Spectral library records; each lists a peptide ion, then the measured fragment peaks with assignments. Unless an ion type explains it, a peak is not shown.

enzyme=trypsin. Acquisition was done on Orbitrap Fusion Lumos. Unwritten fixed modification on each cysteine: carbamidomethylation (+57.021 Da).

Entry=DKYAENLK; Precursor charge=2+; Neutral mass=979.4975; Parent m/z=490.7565
(129.102 825)(y1-H2O+) (130.086 73)(y1-NH3+) (136.075 67)(immonium Y) (147.113 167)(y1+) (226.118 276)(b2-H2O+) (227.101 42)(b2-NH3+) (244.129 196)(b2+) (260.196 65)(y2+)
(315.129 69)(int. AEN) (374.238 106)(y3+) (389.180 60)(b3-H2O+) (407.193 108)(b3+) (428.213 45)(int. AENL) (433.241 148)(y7++) (478.192 67)(int. YAEN) (481.748 68)(prec-H2O++)
(503.280 121)(y4+) (574.320 446)(y5+) (737.380 999)(y6+) (848.451 70)(y7-NH3+)
Reliability: secure

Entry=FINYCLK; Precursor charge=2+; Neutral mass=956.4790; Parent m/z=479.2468
(120.081 999)(immonium F) (129.101 64)(y1-H2O+) (130.086 20)(y1-NH3+) (133.043 106)(immonium C(cam)) (136.075 46)(immonium Y) (147.112 72)(y1+) (228.134 30)(int. IN) (233.164 819)(a2+)
(246.127 58)(int. CL-CO) (250.118 99)(int. NY-CO) (260.197 86)(y2+) (261.158 73)(b2+) (274.121 31)(int. CL) (278.114 107)(int. NY) (324.101 34)(int. YC) (420.226 232)(y3+)
(438.142 330)(int. NYC) (551.227 35)(int. INYC) (583.291 149)(y4+) (680.309 117)(y5-NH3+) (697.331 879)(y5+) (810.422 231)(y6+)
Reliability: secure

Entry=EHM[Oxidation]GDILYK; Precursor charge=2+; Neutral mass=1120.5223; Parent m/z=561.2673
(110.071 148)(immonium H) (129.102 361)(y1-H2O+) (130.086 331)(y1-NH3+) (136.076 608)(immonium Y) (147.113 725)(y1+) (239.114 112)(a2+) (249.098 851)(b2-H2O+) (267.108 623)(b2+)
(310.176 999)(y2+) (350.145 109)(b6++) (396.131 170)(b3-H2O+) (423.260 247)(y3+) (433.174 112)(int. M[Oxidation]GDI) (536.345 241)(y4+) (568.182 646)(b5-H2O+) (586.193 123)(b5+)
(681.264 513)(b6-H2O+) (699.278 281)(b6+) (708.393 395)(y6+) (748.360 149)(b7-CH4SO+) (791.428 783)(y7-CH4SO+) (794.347 284)(b7-H2O+) (812.358 158)(b7+) (855.426 483)(y7+)
(928.489 334)(y8-CH4SO+) (992.486 460)(y8+)
Reliability: secure

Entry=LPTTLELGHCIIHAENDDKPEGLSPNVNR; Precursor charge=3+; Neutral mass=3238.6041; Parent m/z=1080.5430
(110.071 69)(immonium H) (175.118 48)(y1+) (183.148 84)(a2+) (211.144 83)(b2+) (282.144 96)(int. PTT-H2O) (300.155 61)(int. PTT) (395.228 93)(b4-H2O+) (413.240 80)(b4+)
(468.201 47)(int. LGHC) (524.265 43)(int. HCII) (542.280 123)(int. PTTLE) (581.288 63)(int. PEGLSP) (599.321 131)(y5+) (605.828 57)(y11++) (637.351 50)(b6-H2O+) (655.365 67)(b6+)
(686.353 163)(y6+) (856.460 210)(y8+) (1015.482 44)(b18++) (1082.557 999)(y10+) (1122.549 48)(b10+) (1210.649 324)(y11+) (1235.639 52)(b11+) (1236.598 134)(y22++)
(1293.135 69)(y23++) (1325.679 127)(y12+) (1348.720 71)(b12+) (1891.892 52)(y17+) (2278.102 119)(y20+)
Reliability: probable